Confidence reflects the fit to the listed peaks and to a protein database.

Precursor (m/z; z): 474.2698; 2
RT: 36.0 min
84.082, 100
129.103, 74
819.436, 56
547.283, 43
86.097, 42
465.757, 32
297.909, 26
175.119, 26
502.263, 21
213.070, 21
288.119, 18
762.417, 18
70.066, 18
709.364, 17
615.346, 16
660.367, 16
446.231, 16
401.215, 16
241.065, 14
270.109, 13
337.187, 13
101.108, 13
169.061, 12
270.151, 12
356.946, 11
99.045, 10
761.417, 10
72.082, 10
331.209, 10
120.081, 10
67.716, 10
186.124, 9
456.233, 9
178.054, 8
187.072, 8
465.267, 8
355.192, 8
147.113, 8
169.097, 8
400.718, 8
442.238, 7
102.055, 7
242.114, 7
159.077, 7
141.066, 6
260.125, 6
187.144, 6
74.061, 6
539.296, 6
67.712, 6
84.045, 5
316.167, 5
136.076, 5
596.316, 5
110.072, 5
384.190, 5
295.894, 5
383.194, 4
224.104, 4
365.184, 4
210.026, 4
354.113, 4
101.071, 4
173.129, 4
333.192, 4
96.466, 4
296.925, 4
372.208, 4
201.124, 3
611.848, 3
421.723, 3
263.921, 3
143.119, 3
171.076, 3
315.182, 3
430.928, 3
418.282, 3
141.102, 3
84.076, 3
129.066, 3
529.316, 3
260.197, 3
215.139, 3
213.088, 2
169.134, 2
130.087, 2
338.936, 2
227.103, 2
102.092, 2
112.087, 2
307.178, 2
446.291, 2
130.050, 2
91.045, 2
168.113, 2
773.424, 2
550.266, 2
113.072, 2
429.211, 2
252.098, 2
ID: KGFLTPER (prob. 0.99)
Modifications: none
Monoisotopic mass: 946.5236 Da
Precursor mass error: +1.5 ppm
Bond coverage: 6 of 7
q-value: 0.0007
Observed mass: 946.525 Da
Explained peaks: 175.119 [y1]; 401.215 [y3]; 502.263 [y4]; 615.346 [y5]; 762.417 [y6]; 819.436 [y7]; 186.124 [b2]; 333.192 [b3]; 773.424 [b7]; 384.190 [y3-NH3]; 168.113 [b2-H2O]; 169.097 [b2-NH3]; 315.182 [b3-H2O]; 316.167 [b3-NH3]; 529.316 [b5-H2O]; 101.108 [a1]; 465.267 [prec-H2O++]; 465.757 [prec-NH3++]; 70.066 [P immonium]; 74.061 [T immonium]; 84.045 [E-H2O immonium]; 84.082 [K-NH3 immonium]; 86.097 [L/I immonium]; 102.055 [E immonium]; 112.087 [R-NH3 immonium]; 120.081 [F immonium]

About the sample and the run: The study's record names Caenorhabditis briggsae and Pristionchus pacificus. Recorded for this sample: material: whole animals (gravid adults); genotype: wild type; treatment: IgG control (rabbit IgG); time: adult; extract: immunoprecipitation. Proteins were cut into peptides with trypsin. Spectra were acquired by HCD fragmentation; the instrument was Q Exactive Plus.